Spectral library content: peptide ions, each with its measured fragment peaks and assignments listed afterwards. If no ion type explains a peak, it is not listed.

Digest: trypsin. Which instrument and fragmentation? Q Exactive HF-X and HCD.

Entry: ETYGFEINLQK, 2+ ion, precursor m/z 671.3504
1) 101.073:54 = Q immonium
2) 102.057:63 = a1
3) 120.083:234 = F immonium
4) 129.104:119 = y1-H2O
5) 130.088:101 = y1-NH3
6) 136.078:999 = Y immonium
7) 147.115:219 = y1
8) 203.105:179 = a2
9) 213.090:239 = b2-H2O
10) 231.101:156 = b2
11) 257.164:67 = y2-H2O
12) 258.146:98 = y2-NH3
13) 275.175:123 = y2
14) 334.145:56 = int GFE
15) 357.179:54 = int EIN
16) 376.155:157 = b3-H2O
17) 388.259:88 = y3
18) 433.178:196 = b4-H2O
19) 502.305:182 = y4
20) 615.391:170 = y5
21) 744.436:225 = y6
22) 891.514:82 = y7
23) 948.527:166 = y8
Certainty: 0.99

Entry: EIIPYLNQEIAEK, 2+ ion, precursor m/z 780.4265
1) 101.073:118 = Q immonium
2) 102.057:80 = a1
3) 129.104:123 = y1-H2O
4) 147.115:142 = y1
5) 215.142:580 = a2
6) 225.127:132 = b2-H2O
7) 243.137:999 = b2
8) 347.195:95 = y3
9) 356.224:75 = b3
10) 374.212:78 = int IPY
11) 602.822:846 = y10++
12) 659.367:125 = y11++
13) 717.391:78 = y6
14) 745.363:95 = int PYLNQE
15) 831.435:217 = y7
16) 944.519:247 = y8
17) 1107.585:137 = y9
18) 1204.637:875 = y10
Certainty: 0.90

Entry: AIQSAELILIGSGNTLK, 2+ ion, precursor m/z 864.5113
1) 101.073:226 = Q immonium
2) 147.115:140 = y1
3) 157.136:218 = a2
4) 185.131:184 = b2
5) 313.192:224 = b3
6) 382.213:101 = b4-H2O
7) 400.226:83 = b4
8) 401.210:85 = int SAEL
9) 453.252:121 = b5-H2O
10) 532.317:145 = y5
11) 600.305:243 = b6
12) 619.352:275 = y6
13) 676.372:999 = y7
14) 713.393:339 = b7
15) 789.456:517 = y8
16) 826.480:222 = b8
17) 902.543:694 = y9
18) 939.559:101 = b9
19) 1015.628:456 = y10
20) 1128.716:247 = y11
21) 1257.758:261 = y12
22) 1328.794:102 = y13
23) 1415.828:191 = y14
Certainty: 0.99